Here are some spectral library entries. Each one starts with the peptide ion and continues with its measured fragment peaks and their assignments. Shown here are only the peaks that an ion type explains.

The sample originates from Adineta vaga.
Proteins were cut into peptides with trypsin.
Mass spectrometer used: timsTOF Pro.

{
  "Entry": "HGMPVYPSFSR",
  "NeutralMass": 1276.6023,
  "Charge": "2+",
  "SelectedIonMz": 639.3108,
  "data": [[308.118, 13, "b3-18"], [326.128, 14, "b3"], [522.250, 2, "b5"], [593.306, 9, "y5"], [685.315, 5, "b6"], [756.370, 9, "y6"], [855.437, 6, "y7"], [952.489, 55, "y8"], [1083.531, 11, "y9"], [1140.551, 18, "y10"], [1277.613, 100, "prec"]]
}
Confidence: 0.99